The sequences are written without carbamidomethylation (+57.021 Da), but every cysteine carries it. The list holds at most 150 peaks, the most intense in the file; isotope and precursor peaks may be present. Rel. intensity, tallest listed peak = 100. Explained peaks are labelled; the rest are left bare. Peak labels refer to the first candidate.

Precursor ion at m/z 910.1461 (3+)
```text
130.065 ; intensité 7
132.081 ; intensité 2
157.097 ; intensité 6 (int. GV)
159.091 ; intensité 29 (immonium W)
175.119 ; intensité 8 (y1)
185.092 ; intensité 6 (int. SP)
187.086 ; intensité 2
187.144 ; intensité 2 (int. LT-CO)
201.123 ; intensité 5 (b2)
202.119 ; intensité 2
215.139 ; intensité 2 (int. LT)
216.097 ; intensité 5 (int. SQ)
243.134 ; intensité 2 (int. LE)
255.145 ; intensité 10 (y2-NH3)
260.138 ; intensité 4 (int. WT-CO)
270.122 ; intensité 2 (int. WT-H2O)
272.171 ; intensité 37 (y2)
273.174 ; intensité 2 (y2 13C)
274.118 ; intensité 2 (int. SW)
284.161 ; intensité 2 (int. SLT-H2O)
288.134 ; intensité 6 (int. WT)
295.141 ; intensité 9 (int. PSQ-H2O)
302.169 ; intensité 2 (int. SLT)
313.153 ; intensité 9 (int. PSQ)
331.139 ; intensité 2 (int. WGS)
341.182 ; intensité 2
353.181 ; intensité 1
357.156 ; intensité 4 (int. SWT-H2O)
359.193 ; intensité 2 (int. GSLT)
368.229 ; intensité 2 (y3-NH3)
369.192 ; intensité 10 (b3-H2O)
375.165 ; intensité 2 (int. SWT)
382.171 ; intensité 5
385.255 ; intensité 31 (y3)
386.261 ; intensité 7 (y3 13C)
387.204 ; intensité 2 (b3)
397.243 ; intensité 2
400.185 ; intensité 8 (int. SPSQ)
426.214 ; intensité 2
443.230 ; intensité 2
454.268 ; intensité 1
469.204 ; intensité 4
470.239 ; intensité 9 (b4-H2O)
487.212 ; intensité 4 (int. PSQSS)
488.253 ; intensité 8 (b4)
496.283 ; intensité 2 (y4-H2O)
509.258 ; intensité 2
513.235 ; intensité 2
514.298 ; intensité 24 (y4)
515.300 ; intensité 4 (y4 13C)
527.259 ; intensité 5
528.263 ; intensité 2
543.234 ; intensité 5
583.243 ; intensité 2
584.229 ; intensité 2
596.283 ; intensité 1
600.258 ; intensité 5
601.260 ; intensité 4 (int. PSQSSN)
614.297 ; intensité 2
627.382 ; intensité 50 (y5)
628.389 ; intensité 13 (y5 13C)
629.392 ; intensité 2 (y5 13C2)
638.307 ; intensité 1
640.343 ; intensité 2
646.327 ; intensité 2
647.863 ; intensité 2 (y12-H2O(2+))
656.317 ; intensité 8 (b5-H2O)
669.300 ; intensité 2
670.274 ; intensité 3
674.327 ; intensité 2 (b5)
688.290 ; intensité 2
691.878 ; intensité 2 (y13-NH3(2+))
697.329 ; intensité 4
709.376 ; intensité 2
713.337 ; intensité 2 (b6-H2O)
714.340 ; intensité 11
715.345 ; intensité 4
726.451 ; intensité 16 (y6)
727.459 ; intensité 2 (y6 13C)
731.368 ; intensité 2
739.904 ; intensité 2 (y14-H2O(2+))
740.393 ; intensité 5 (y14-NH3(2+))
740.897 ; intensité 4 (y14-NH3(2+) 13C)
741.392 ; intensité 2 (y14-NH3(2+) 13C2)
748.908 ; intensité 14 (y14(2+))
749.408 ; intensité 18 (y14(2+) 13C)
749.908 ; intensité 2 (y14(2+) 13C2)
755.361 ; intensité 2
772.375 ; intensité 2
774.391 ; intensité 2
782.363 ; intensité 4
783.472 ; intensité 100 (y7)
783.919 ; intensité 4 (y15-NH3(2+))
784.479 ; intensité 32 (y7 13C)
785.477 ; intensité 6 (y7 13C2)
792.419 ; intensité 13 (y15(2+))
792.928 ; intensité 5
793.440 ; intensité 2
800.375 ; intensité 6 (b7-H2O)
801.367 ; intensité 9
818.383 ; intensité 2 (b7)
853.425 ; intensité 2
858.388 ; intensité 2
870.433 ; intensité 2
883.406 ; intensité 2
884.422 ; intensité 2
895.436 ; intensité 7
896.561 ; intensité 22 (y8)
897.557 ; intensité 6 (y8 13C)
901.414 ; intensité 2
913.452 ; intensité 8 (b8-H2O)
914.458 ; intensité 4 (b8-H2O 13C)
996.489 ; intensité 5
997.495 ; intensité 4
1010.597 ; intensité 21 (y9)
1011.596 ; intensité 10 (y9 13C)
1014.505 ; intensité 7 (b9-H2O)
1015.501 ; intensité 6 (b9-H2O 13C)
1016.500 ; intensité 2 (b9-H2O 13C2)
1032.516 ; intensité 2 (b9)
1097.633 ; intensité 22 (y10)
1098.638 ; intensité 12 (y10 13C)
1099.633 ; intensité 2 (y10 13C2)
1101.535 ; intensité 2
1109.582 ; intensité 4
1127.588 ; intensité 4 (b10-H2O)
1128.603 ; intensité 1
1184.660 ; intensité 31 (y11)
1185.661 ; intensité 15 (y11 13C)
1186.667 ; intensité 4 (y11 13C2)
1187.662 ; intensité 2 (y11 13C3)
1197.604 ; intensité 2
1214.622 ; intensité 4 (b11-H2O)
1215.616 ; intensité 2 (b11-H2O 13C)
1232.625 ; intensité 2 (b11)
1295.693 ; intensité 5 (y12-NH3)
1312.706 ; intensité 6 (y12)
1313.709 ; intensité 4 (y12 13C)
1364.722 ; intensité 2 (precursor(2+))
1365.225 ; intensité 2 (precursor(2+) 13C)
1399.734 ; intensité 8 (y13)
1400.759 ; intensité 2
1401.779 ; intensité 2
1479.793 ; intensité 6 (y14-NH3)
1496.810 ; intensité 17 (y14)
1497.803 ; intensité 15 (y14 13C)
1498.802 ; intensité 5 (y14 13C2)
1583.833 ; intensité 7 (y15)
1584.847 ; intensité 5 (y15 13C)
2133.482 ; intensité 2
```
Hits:
* LSWTWGSLTLSPSQSSNLGVLELPR, 0.99
Chemical formula: C123H194N32O38; Theoretical neutral mass: 2727.4232 Da; Precursor mass error: -2.5 ppm; Bond coverage: 21 of 24; Species: Homo sapiens; Order taken from the database: L1-S2, G6-S7, L8-T9

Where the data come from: The sample is from Homo sapiens. The protein sample was treated with trypsin for digestion. Fragmented using HCD.